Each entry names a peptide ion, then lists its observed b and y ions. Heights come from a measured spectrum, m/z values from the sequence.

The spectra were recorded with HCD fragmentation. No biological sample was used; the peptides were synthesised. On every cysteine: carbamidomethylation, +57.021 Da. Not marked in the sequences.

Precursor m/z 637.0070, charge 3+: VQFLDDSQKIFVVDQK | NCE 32
147.11 0.34 [y1+]
228.13 1.00 [b2+]
275.17 0.52 [y2+]
375.20 0.15 [b3+]
390.20 0.41 [y3+]
489.27 0.32 [y4+]
588.34 0.18 [y5+]
596.34 0.11 [y10++]
603.31 0.04 [b5+]
653.85 0.22 [y11++]
711.37 0.55 [y12++]
735.40 0.48 [y6+]
760.41 0.09 [b13++]
767.91 0.40 [y13++]
841.44 0.94 [y14++]
848.49 0.27 [y7+]
905.47 0.10 [y15++]
976.58 0.12 [y8+]
1104.64 0.04 [y9+]
1191.67 0.07 [y10+]
1421.73 0.13 [y12+]

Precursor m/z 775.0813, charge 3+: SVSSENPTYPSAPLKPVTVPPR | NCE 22
175.12 0.01 [y1+]
187.11 0.13 [b2+]
274.14 0.07 [b3+]
361.17 0.02 [b4+]
369.22 0.01 [y3+]
383.23 0.01 [y7++]
447.28 0.01 [y8++]
490.21 0.06 [b5+]
552.35 0.05 [y10++]
569.34 0.01 [y5+]
587.87 0.01 [y11++]
604.26 0.12 [b6+]
631.39 0.01 [y12++]
679.91 0.68 [y13++]
761.44 0.08 [y14++]
765.46 0.05 [y7+]
802.36 0.01 [b8+]
811.97 0.06 [y15++]
860.49 1.00 [y16++]
917.51 0.42 [y17++]
965.42 0.07 [b9+]
982.04 0.10 [y18++]
1025.55 0.12 [y19++]
1069.07 0.34 [y20++]
1103.69 0.01 [y10+]
1220.54 0.01 [b12+]
1358.82 0.02 [y13+]
1558.77 0.01 [b15+]

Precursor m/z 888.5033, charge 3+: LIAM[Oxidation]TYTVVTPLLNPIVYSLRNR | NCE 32
175.12 0.27 [y1+]
227.18 0.34 [b2+]
298.21 0.20 [b3+]
445.25 0.06 [b4+]
546.30 0.03 [b5+]
559.33 0.09 [y9++]
616.35 0.07 [y10++]
645.38 0.10 [y5+]
729.43 0.09 [y12++]
777.96 0.52 [y13++]
810.41 0.11 [b7+]
828.48 0.56 [y14++]
878.02 0.79 [y15++]
927.55 0.50 [y16++]
978.08 1.00 [y17++]
1059.61 0.38 [y18++]
1110.13 0.37 [y19++]
1117.65 0.06 [y9+]
1183.65 0.08 [y20++]
1188.17 0.07 [b21++]
1219.17 0.12 [y21++]

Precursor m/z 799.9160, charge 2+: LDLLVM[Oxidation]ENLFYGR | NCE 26
175.12 0.03 [y1+]
229.12 0.17 [b2+]
232.14 0.25 [y2+]
342.20 0.92 [b3+]
395.20 0.29 [y3+]
455.29 0.32 [b4+]
523.24 0.06 [y8++]
542.27 0.33 [y4+]
554.35 0.16 [b5+]
572.78 0.14 [y9++]
629.32 0.13 [y10++]
655.36 0.13 [y5+]
685.86 0.18 [y11++]
701.39 0.06 [b6+]
743.37 0.01 [y12++]
769.40 0.23 [y6+]
830.43 0.04 [b7+]
898.44 0.38 [y7+]
944.48 0.04 [b8+]
1045.48 1.00 [y8+]
1057.56 0.07 [b9+]
1144.55 0.81 [y9+]
1204.63 0.04 [b10+]
1257.63 0.21 [y10+]
1367.69 0.01 [b11+]
1370.71 0.03 [y11+]
1485.74 0.01 [y12+]

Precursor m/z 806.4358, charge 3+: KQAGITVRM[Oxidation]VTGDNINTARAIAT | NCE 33
120.07 0.18 [y1+]
191.10 0.12 [y2+]
257.16 0.27 [b2+]
328.20 0.18 [b3+]
427.76 0.07 [b8++]
602.36 0.19 [y6+]
687.36 0.26 [b13++]
703.41 0.21 [y7+]
744.39 0.17 [b14++]
817.45 0.59 [y8+]
930.54 0.12 [y9+]
960.50 0.11 [y18++]
1044.58 0.49 [y10+]
1045.55 0.54 [y20++]
1081.07 1.00 [y21++]
1114.10 0.38 [b21++]
1145.10 0.55 [y22++]
1216.63 0.17 [y12+]

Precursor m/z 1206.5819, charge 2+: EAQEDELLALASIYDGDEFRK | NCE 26
303.21 0.09 [y2+]
329.15 0.05 [b3+]
450.28 0.12 [y3+]
458.19 0.03 [b4+]
573.22 0.13 [b5+]
579.32 0.31 [y4+]
702.26 0.24 [b6+]
751.37 1.00 [y6+]
815.34 0.43 [b7+]
866.40 0.18 [y7+]
920.48 0.37 [y16++]
928.43 0.50 [b8+]
977.99 0.10 [y17++]
999.46 0.80 [b9+]
1029.46 0.67 [y8+]
1106.54 0.12 [y19++]
1112.55 0.46 [b10+]
1133.53 0.03 [b20++]
1142.06 0.10 [y20++]
1142.55 0.41 [y9+]
1183.58 0.41 [b11+]
1229.58 0.77 [y10+]
1270.62 0.06 [b12+]
1300.62 0.79 [y11+]
1413.70 0.43 [y12+]
1484.74 0.53 [y13+]
1597.82 0.16 [y14+]

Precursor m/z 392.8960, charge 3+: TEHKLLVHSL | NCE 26
110.07 0.43 [immonium H]
132.10 0.27 [y1+]
219.13 0.46 [y2+]
231.10 0.25 [b2+]
248.63 0.05 [b4++]
284.68 0.03 [y5++]
305.17 0.17 [b5++]
356.19 0.35 [y3+]
361.71 0.06 [b6++]
368.16 0.20 [b3+]
405.27 0.11 [y7++]
455.26 0.31 [y4+]
473.80 1.00 [y8++]
479.78 0.50 [b8++]
496.25 0.17 [b4+]
523.29 0.24 [b9++]
538.32 0.23 [y9++]
568.35 0.37 [y5+]
609.34 0.10 [b5+]
681.43 0.22 [y6+]
722.42 0.06 [b6+]
809.52 0.17 [y7+]
821.49 0.06 [b7+]

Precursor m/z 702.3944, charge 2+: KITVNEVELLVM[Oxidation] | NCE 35
166.05 1.00 [y1+]
242.19 0.02 [b2+]
265.12 0.64 [y2+]
343.20 0.02 [b6++]
343.23 0.01 [b3+]
378.21 0.04 [y3+]
392.73 0.03 [b7++]
442.30 0.04 [b4+]
457.25 0.05 [b8++]
491.29 0.02 [y4+]
556.35 0.02 [b5+]
685.39 0.09 [b6+]
784.46 0.09 [b7+]
913.50 0.35 [b8+]
1026.58 0.31 [b9+]
1139.67 0.16 [b10+]
1238.74 0.02 [b11+]

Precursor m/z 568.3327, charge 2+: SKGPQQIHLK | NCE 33
147.11 0.20 [y1+]
216.13 0.47 [b2+]
260.20 0.22 [y2+]
273.16 0.09 [b3+]
313.67 0.01 [b6++]
370.21 0.01 [b4+]
397.26 0.28 [y3+]
432.26 0.14 [y7++]
438.74 0.21 [b8++]
460.77 0.23 [y8++]
495.28 0.06 [b9++]
498.27 0.03 [b5+]
510.34 0.12 [y4+]
524.82 0.17 [y9++]
626.33 0.06 [b6+]
638.40 0.10 [y5+]
739.41 0.10 [b7+]
766.46 0.07 [y6+]
863.51 0.26 [y7+]
876.47 0.16 [b8+]
920.53 1.00 [y8+]
989.55 0.07 [b9+]

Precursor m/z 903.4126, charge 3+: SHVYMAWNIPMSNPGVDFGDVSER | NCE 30
175.12 0.14 [y1+]
225.10 0.23 [b2+]
324.17 0.29 [b3+]
391.19 0.11 [y3+]
438.20 0.02 [b7++]
487.23 0.19 [b4+]
490.26 0.34 [y4+]
495.22 0.03 [b8++]
551.76 0.03 [b9++]
589.28 0.45 [y11++]
605.29 0.04 [y5+]
618.27 0.19 [b5+]
646.30 0.03 [y12++]
662.31 0.27 [y6+]
689.31 0.57 [b6+]
803.86 0.15 [y15++]
809.38 0.51 [y7+]
875.39 0.26 [b7+]
924.41 0.59 [y8+]
989.43 0.66 [b8+]
1023.47 0.16 [y9+]
1080.50 0.25 [y10+]
1102.51 0.63 [b9+]
1177.55 1.00 [y11+]
1291.59 0.12 [y12+]
1378.62 0.14 [y13+]
1606.72 0.25 [y15+]

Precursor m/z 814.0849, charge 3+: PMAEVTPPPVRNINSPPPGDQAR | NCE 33
175.12 0.07 [y1+]
229.10 0.15 [b2+]
300.14 0.14 [b3+]
374.21 0.11 [y3+]
429.18 0.20 [b4+]
528.25 0.07 [b5+]
629.30 0.05 [b6+]
643.32 0.03 [y6+]
740.37 0.03 [y7+]
809.43 0.02 [y15++]
837.42 0.07 [y8+]
857.95 0.10 [y16++]
906.48 1.00 [y17++]
924.45 0.03 [y9+]
957.00 0.39 [y18++]
1006.54 0.22 [y19++]
1071.06 0.09 [y20++]
1106.58 0.22 [y21++]
1172.10 0.05 [y22++]

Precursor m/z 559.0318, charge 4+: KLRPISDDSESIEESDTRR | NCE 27
175.12 0.07 [y1+]
216.64 0.24 [y3++]
304.72 0.03 [b5++]
317.67 0.09 [y5++]
348.23 0.04 [b6++]
382.19 0.10 [y6++]
405.75 0.07 [b7++]
432.27 0.03 [y3+]
446.71 0.14 [y7++]
463.26 0.14 [b8++]
503.25 0.11 [y8++]
506.77 0.05 [b9++]
546.77 0.69 [y9++]
571.30 0.08 [b10++]
611.29 0.22 [y10++]
612.61 0.03 [y16+++]
614.81 0.05 [b11++]
634.33 0.04 [y5+]
654.80 0.38 [y11++]
664.65 0.18 [y17+++]
671.35 0.04 [b12++]
702.34 1.00 [y18+++]
712.32 0.28 [y12++]
735.88 0.03 [b13++]
769.83 0.11 [y13++]
813.35 0.17 [y14++]
901.43 0.06 [b16++]
918.42 0.04 [y16++]
925.51 0.05 [b8+]

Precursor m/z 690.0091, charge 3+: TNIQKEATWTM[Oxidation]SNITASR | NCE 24
175.12 0.13 [y1+]
216.10 0.88 [b2+]
262.15 0.15 [y2+]
329.18 0.18 [b3+]
333.19 0.25 [y3+]
434.24 0.97 [y4+]
448.22 0.20 [y8++]
457.24 0.17 [b4+]
498.74 0.50 [y9++]
536.77 0.14 [b9++]
547.32 0.45 [y5+]
587.30 0.20 [b10++]
591.78 0.23 [y10++]
660.82 0.07 [b11++]
661.36 0.48 [y6+]
704.33 0.09 [b12++]
714.38 0.09 [b6+]
748.39 1.00 [y7+]
761.35 0.10 [b13++]
785.42 0.19 [b7+]
806.39 0.28 [y14++]
817.90 0.29 [b14++]
870.42 0.42 [y15++]
886.46 0.44 [b8+]
895.43 0.77 [y8+]
926.96 0.52 [y16++]
996.48 0.52 [y9+]
1072.54 0.26 [b9+]
1173.59 0.09 [b10+]
1182.56 0.11 [y10+]